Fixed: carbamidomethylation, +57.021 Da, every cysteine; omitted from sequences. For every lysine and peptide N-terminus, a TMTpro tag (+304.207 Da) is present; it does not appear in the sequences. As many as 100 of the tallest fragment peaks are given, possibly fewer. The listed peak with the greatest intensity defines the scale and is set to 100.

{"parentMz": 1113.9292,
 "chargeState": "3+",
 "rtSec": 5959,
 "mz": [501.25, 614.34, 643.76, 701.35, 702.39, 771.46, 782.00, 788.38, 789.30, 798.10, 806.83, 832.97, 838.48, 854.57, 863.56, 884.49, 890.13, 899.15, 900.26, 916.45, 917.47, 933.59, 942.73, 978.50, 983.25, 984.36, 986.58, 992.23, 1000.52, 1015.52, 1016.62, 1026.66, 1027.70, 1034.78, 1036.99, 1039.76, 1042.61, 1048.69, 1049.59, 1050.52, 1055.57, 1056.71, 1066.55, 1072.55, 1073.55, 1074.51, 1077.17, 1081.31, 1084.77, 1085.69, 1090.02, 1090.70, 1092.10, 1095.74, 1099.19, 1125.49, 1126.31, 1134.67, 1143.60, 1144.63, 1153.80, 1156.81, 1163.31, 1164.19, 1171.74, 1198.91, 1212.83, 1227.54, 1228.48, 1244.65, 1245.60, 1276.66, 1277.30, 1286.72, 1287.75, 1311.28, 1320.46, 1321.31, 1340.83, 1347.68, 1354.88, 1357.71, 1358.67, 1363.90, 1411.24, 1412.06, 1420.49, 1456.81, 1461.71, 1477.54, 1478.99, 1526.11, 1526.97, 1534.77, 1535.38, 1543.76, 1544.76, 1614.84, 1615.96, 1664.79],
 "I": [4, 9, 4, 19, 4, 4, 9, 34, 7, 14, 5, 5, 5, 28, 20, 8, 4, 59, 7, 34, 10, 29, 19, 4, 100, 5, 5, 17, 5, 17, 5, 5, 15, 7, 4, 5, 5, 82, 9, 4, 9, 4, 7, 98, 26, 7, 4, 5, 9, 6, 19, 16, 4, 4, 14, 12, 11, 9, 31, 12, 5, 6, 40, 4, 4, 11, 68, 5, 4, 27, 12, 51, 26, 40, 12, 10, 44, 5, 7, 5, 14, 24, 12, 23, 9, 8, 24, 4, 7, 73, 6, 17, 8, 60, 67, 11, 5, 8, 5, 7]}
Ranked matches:
#1 SHEILSISDPQTLASVLTAGVQSSLNDPR	firm
Modified residues: only the fixed ones; Molecular formula: C137[13C]7H240N38[15N]2O50; Explained intensity: 70%; Protein match: Retinol-binding protein 3 (RBP3, P10745); Residues: 58-86
Peaks accounted for: 501.25 is y4, 614.34 is y5, 701.35 is y6, 702.39 is y6 M+1, 771.46 is b4, 788.38 is y7, 789.30 is y7 M+1, 863.56 is b13^2+, 884.49 is b5, 899.15 is b14^2+, 916.45 is y8, 917.47 is y8 M+1, 933.59 is b15-H2O^2+, 942.73 is b15^2+, 992.23 is b16^2+, 1015.52 is y9, 1016.62 is y9 M+1, 1027.70 is y20^2+, 1048.69 is b17^2+, 1055.57 is y10-NH3, 1056.71 is y10-NH3 M+1, 1066.55 is b7-H2O, 1072.55 is y10, 1073.55 is y10 M+1, 1099.19 is b18^2+, 1125.49 is y11-H2O or b19-H2O^2+, 1134.67 is b19^2+, 1143.60 is y11, 1144.63 is y11 M+1, 1163.31 is b20^2+, 1171.74 is b8, 1212.83 is b21^2+, 1244.65 is y12, 1245.60 is y12 M+1, 1276.66 is b22^2+, 1286.72 is b9, 1287.75 is b9 M+1, 1311.28 is b23-H2O^2+, 1320.46 is b23^2+, 1354.88 is b24-H2O^2+, 1357.71 is y13, 1358.67 is y13 M+1, 1363.90 is b24^2+, 1411.24 is b25-H2O^2+, 1420.49 is b25^2+, 1456.81 is y14, 1477.54 is b26^2+, 1534.77 is b27^2+, 1543.76 is y15, 1544.76 is y15 M+1, 1614.84 is y16, 1615.96 is y16 M+1

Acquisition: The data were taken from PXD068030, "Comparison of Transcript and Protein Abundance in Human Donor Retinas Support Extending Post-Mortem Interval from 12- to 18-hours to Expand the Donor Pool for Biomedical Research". In terms of species, the sample is from Homo sapiens. Sample details: material: retina (macular punch inferior to fovea); mixed in multiplex: post-mortem interval 12 h and 18 h, 7 donors; fraction: high pH fraction 32% acetonitrile. The digest was prepared with trypsin. The mass spectrometer used was Orbitrap Eclipse, with CID as the fragmentation method. Fragment tolerance: 0.5 m/z.